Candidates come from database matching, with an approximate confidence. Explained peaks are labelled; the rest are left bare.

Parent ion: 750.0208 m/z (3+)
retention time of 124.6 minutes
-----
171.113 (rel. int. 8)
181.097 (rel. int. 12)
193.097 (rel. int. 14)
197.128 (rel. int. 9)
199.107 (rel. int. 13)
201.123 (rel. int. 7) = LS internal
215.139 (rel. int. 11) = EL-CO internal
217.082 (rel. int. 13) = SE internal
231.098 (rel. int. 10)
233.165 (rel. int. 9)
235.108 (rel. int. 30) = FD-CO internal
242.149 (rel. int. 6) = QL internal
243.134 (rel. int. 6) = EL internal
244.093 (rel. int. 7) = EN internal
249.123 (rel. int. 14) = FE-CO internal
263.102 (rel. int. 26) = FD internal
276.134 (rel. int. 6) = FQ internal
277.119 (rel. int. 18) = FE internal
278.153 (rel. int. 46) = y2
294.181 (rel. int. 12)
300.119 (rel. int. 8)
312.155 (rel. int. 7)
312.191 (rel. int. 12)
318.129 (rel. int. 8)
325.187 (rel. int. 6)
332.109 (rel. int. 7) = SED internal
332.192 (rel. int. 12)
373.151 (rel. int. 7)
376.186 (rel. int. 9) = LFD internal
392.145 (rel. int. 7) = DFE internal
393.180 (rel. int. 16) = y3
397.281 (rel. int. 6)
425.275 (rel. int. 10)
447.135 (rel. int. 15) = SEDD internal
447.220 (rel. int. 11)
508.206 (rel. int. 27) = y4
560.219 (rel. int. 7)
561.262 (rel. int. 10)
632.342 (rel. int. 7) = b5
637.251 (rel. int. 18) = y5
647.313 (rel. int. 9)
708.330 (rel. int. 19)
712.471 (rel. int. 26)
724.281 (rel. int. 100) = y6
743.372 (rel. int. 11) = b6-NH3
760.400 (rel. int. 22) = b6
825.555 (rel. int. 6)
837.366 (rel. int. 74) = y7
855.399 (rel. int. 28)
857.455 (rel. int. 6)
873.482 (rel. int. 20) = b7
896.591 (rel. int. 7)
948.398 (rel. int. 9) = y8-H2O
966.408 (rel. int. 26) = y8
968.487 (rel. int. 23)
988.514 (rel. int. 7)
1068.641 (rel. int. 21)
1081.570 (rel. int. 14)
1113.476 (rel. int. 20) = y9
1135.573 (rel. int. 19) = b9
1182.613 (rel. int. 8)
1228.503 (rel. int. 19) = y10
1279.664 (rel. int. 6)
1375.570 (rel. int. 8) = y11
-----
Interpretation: IKENFQLFDFELSEDDMK
Confidence: 99%
Chemical formula: C101H150N22O34S | Mass error: +0.0 ppm | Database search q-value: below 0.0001 | From protein: aldose reductase (LOC127359132, A0A8C4I0I2) | Protein positions: 270-287 | Organism: Dicentrarchus labrax | Precursor neutral mass: 2247.041 Da

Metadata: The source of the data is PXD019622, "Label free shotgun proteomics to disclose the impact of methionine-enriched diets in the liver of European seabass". In terms of species, the sample is from Dicentrarchus labrax. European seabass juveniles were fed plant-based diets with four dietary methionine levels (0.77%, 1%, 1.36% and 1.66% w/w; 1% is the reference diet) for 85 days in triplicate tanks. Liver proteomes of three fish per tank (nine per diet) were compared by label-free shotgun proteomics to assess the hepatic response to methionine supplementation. Recorded for this sample: material: liver; time: 85 days of feeding. Proteins were proteolysed with trypsin. Instrument used: Q Exactive.